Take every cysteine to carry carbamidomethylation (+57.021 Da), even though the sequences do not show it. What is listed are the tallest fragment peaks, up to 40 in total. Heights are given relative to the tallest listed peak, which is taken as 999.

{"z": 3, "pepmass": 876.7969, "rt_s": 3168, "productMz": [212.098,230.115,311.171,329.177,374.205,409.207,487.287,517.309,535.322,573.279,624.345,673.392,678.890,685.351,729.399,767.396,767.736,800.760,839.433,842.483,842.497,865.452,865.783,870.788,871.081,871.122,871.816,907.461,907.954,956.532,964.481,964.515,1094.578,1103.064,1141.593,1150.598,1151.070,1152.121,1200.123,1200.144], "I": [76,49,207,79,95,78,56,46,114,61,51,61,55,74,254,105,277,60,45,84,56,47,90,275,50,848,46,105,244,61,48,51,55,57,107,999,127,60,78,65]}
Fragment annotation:
* 535.322 = y4
* 729.399 = y6 +GH
* 842.483 = y7 +I
* 956.532 = y8 +N
* 907.461 = y17²⁺
* 1150.598 = y21²⁺
* 767.396 = y21³⁺
* 1200.123 = y22²⁺ +V
* 230.115 = b2 +QT
* 329.177 = b3 +V
* 517.309 = y4-H2O
* 1141.593 = y21-H2O²⁺
* 311.171 = b3-H2O
* 409.207 = b4-NH3
* 685.351 = b6-NH3
* 870.788 = p-H2O³⁺
* 871.122 = p-NH3³⁺
* 374.205 = internal PYI
* 487.287 = internal PYII
* 624.345 = internal PYIIH
* 767.736 = y21³⁺ iso1
Plausible peptides: {"QTVPYIIHFGGDGSTVNIGHQFLK": "90%"}
Intensity explained: 75%
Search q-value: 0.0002
Source protein: Thiamine pyrophosphate enzyme TPP-binding domain-containing protein (NEF87_002873, A0ABY6HSV5)
Position in protein: 327-350
Stretches of unproven order: Q1-T2, P4-I7, H8-V16, G19-H20, Q21-K24

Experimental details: This sample is of Candidatus Lokiarchaeum ossiferum origin. Sample conditions: material: formaldehyde-crosslinked cell lysate; treatment: IgG beads (control); extract: immunoprecipitation, on-bead digest. The enzyme used for digestion was trypsin. Run on timsTOF HT.